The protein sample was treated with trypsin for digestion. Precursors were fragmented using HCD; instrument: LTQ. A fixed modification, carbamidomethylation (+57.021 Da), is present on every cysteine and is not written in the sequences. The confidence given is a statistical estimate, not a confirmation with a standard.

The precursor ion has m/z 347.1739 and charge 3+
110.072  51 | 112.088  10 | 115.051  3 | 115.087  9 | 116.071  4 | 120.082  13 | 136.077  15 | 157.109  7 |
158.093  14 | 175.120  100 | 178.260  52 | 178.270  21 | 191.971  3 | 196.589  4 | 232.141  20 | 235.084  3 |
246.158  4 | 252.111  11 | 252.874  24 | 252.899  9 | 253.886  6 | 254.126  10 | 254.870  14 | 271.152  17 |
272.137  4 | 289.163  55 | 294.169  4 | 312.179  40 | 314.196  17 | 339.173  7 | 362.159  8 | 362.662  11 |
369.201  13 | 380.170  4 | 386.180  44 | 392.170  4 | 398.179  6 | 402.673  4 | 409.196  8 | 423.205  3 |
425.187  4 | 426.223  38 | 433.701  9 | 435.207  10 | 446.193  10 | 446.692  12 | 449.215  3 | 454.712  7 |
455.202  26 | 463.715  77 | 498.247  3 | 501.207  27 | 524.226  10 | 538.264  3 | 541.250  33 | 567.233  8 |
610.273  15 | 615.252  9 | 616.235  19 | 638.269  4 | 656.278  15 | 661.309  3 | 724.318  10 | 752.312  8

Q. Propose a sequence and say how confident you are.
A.
1. LGGRN[Deamidated]DNHR | 0.99

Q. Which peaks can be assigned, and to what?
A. 110.072 is immonium H; 112.088 is immonium R-NH3; 115.051 is int(GG); 157.109 is y1-H2O; 158.093 is y1-NH3; 175.120 is y1; 252.111 is int(NH); 271.152 is int(GGR); 272.137 is int(RN[Deamidated]); 294.169 is y2-H2O; 312.179 is y2; 386.180 is int(GGRN[Deamidated]); 398.179 is y6-NH3^2; 409.196 is y3-NH3; 426.223 is y3; 435.207 is y7^2; 454.712 is y8-H2O^2; 455.202 is y8-NH3^2; 463.715 is y8^2; 501.207 is int(RN[Deamidated]DN); 524.226 is y4-NH3; 541.250 is y4; 638.269 is y5-H2O; 656.278 is y5

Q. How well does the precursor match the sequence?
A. theoretical_mz=347.1724; error=+4.2 ppm.

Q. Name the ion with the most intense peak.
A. The signal at m/z 175.120 corresponds to y1, namely the last residue (R), charge 1+.